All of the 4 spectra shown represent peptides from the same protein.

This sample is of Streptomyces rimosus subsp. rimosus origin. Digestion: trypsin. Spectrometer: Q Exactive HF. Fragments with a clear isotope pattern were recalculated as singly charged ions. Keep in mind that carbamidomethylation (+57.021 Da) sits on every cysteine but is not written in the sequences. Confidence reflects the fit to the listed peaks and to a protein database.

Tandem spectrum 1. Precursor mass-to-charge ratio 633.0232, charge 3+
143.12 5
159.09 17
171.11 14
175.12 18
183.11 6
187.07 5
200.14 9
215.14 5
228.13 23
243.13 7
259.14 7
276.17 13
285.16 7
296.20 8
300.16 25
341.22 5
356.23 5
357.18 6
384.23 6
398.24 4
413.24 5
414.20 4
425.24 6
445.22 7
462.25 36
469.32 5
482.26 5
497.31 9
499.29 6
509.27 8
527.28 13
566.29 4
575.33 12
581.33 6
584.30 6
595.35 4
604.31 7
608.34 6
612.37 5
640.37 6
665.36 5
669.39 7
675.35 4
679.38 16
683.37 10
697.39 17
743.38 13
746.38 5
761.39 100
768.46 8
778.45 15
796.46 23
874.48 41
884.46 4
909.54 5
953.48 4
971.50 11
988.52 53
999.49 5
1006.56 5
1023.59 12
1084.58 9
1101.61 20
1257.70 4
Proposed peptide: IGELGGLGVLNLEGLWTR
P(correct): 0.99
Annotated peaks:
143.12 5 a2
159.09 17 imm(W)
171.11 14 b2
175.12 18 y1
183.11 6 ?
187.07 5 internal-GE
200.14 9 internal-LN-CO
215.14 5 internal-EL-CO
228.13 23 internal-LN
243.13 7 internal-EL
259.14 7 y2-NH3
276.17 13 y2
285.16 7 internal-GGLG
296.20 8 ?
300.16 25 b3
341.22 5 internal-LNL
356.23 5 ?
357.18 6 internal-NLE
384.23 6 internal-GVLN
398.24 4 ?
413.24 5 b4
414.20 4 internal-NLEG
425.24 6 ?
445.22 7 y3-NH3
462.25 36 y3
469.32 5 ?
482.26 5 ?
497.31 9 ?
499.29 6 a6
509.27 8 b6-H2O
527.28 13 b6
566.29 4 ?
575.33 12 y4
581.33 6 ?
584.30 6 ?
595.35 4 ?
604.31 7 ?
608.34 6 ?
612.37 5 a7
640.37 6 b7
665.36 5 ?
669.39 7 a8
675.35 4 ?
679.38 16 b8-H2O
683.37 10 ?
697.39 17 b8
743.38 13 y6-H2O
746.38 5 ?
761.39 100 y6
768.46 8 a9
778.45 15 b9-H2O
796.46 23 b9
874.48 41 y7
884.46 4 ?
909.54 5 b10
953.48 4 ?
971.50 11 y8-NH3
988.52 53 y8
999.49 5 ?
1006.56 5 b11-NH3
1023.59 12 b11
1084.58 9 y9-NH3
1101.61 20 y9
1257.70 4 y11

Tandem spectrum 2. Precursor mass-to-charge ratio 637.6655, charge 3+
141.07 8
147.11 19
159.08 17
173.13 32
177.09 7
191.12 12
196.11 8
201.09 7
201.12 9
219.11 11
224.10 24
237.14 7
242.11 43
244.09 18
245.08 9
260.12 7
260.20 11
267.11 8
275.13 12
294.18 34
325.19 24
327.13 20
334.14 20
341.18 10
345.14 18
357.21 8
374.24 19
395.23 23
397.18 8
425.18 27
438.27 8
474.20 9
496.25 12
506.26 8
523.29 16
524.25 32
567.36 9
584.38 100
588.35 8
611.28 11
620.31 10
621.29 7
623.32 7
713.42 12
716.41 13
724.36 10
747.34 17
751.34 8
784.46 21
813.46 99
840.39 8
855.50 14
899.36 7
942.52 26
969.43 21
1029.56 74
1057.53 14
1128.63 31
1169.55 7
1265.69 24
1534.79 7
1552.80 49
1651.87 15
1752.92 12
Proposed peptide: GTTVSAEHVSSAAEPLNLK
P(correct): 0.99
Annotated peaks:
141.07 8 b2-H2O
147.11 19 y1
159.08 17 b2
173.13 32 internal-TV-CO
177.09 7 ?
191.12 12 ?
196.11 8 ?
201.09 7 internal-AE
201.12 9 internal-TV
219.11 11 ?
224.10 24 ?
237.14 7 internal-HV
242.11 43 b3-H2O
244.09 18 ?
245.08 9 ?
260.12 7 b3
260.20 11 y2
267.11 8 internal-EH
275.13 12 ?
294.18 34 ?
325.19 24 internal-PLN
327.13 20 ?
334.14 20 ?
341.18 10 b4-H2O
345.14 18 ?
357.21 8 y6^2
374.24 19 y3
395.23 23 ?
397.18 8 ?
425.18 27 internal-SAEH
438.27 8 internal-PLNL
474.20 9 ?
496.25 12 ?
506.26 8 ?
523.29 16 ?
524.25 32 ?
567.36 9 y5-NH3
584.38 100 y5
588.35 8 ?
611.28 11 ?
620.31 10 ?
621.29 7 ?
623.32 7 ?
713.42 12 y6
716.41 13 ?
724.36 10 ?
747.34 17 ?
751.34 8 ?
784.46 21 y7
813.46 99 ?
840.39 8 ?
855.50 14 y8
899.36 7 ?
942.52 26 y9
969.43 21 ?
1029.56 74 y10
1057.53 14 ?
1128.63 31 y11
1169.55 7 ?
1265.69 24 y12
1534.79 7 y15-H2O
1552.80 49 y15
1651.87 15 y16
1752.92 12 y17

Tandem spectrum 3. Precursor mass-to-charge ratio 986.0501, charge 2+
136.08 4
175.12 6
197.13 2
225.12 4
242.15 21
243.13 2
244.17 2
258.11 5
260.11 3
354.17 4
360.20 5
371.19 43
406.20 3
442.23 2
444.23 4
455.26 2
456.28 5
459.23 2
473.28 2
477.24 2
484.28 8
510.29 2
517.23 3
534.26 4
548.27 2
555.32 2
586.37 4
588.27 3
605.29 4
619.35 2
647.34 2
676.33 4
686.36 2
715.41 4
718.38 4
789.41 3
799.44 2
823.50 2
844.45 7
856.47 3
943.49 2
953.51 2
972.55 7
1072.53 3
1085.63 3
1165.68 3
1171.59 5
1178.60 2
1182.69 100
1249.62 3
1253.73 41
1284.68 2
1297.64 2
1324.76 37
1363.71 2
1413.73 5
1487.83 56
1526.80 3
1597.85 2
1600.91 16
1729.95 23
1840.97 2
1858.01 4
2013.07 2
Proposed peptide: LQEIYAAPIKEELIGQR
P(correct): 0.99
Annotated peaks:
136.08 4 imm(Y)
175.12 6 y1
197.13 2 ?
225.12 4 b2-NH3
242.15 21 b2
243.13 2 internal-EI
244.17 2 ?
258.11 5 internal-QE
260.11 3 ?
354.17 4 b3-NH3
360.20 5 y3
371.19 43 b3
406.20 3 internal-EIY
442.23 2 ?
444.23 4 ?
455.26 2 ?
456.28 5 a4
459.23 2 ?
473.28 2 y4
477.24 2 internal-EIYA
484.28 8 b4
510.29 2 ?
517.23 3 ?
534.26 4 internal-QEIY
548.27 2 ?
555.32 2 b10-H2O^2
586.37 4 y5
588.27 3 ?
605.29 4 ?
619.35 2 a5
647.34 2 b5
676.33 4 ?
686.36 2 ?
715.41 4 y6
718.38 4 b6
789.41 3 b7
799.44 2 ?
823.50 2 ?
844.45 7 y7
856.47 3 ?
943.49 2 ?
953.51 2 ?
972.55 7 y8
1072.53 3 ?
1085.63 3 y9
1165.68 3 ?
1171.59 5 ?
1178.60 2 ?
1182.69 100 y10
1249.62 3 ?
1253.73 41 y11
1284.68 2 ?
1297.64 2 ?
1324.76 37 y12
1363.71 2 ?
1413.73 5 ?
1487.83 56 y13
1526.80 3 ?
1597.85 2 ?
1600.91 16 y14
1729.95 23 y15
1840.97 2 y16-NH3
1858.01 4 y16
2013.07 2 ?

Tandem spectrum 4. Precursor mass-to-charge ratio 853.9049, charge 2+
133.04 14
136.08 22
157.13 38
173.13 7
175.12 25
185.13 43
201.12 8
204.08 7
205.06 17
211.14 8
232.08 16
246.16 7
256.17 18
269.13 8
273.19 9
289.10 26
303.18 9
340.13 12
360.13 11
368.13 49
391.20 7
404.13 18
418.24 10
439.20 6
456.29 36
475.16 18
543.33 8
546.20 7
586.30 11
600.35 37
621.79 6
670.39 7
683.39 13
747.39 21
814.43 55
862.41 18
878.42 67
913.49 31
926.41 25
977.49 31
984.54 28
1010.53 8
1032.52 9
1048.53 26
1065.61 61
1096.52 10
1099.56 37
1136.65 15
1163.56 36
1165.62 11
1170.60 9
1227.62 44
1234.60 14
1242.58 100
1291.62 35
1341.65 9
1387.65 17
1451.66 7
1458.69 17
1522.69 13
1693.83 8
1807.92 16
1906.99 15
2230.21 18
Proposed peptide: AIACGADAVMM[Oxidation]GSPLAR
P(correct): 0.98
Annotated peaks:
133.04 14 imm(C(cam))
136.08 22 ?
157.13 38 a2
173.13 7 ?
175.12 25 y1
185.13 43 b2
201.12 8 ?
204.08 7 ?
205.06 17 ?
211.14 8 ?
232.08 16 ?
246.16 7 y2
256.17 18 b3
269.13 8 ?
273.19 9 ?
289.10 26 internal-ACG
303.18 9 ?
340.13 12 ?
360.13 11 internal-ACGA
368.13 49 ?
391.20 7 ?
404.13 18 internal-CGAD
418.24 10 ?
439.20 6 ?
456.29 36 y4
475.16 18 ?
543.33 8 y5
546.20 7 ?
586.30 11 ?
600.35 37 y6
621.79 6 ?
670.39 7 ?
683.39 13 y7-CH4SO
747.39 21 y7
814.43 55 y8-CH4SO
862.41 18 ?
878.42 67 y8
913.49 31 y9-CH4SO
926.41 25 ?
977.49 31 y9
984.54 28 y10-CH4SO
1010.53 8 ?
1032.52 9 ?
1048.53 26 y10
1065.61 61 ?
1096.52 10 ?
1099.56 37 y11-CH4SO
1136.65 15 ?
1163.56 36 y11
1165.62 11 ?
1170.60 9 y12-CH4SO
1227.62 44 y13-CH4SO
1234.60 14 y12
1242.58 100 ?
1291.62 35 y13
1341.65 9 ?
1387.65 17 y14-CH4SO
1451.66 7 y14
1458.69 17 y15-CH4SO
1522.69 13 y15
1693.83 8 ?
1807.92 16 ?
1906.99 15 ?
2230.21 18 ?

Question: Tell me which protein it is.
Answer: Oxidoreductase (SRIMR7_22680, A0ABY3Z624).

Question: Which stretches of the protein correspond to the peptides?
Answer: IGELGGLGVLNLEGLWTR (67-84), LQEIYAAPIKEELIGQR (107-123), GTTVSAEHVSSAAEPLNLK (162-180), AIACGADAVMMGSPLAR (274-290).

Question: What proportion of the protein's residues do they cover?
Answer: The protein has 375 residues and they cover 71 of them (19%).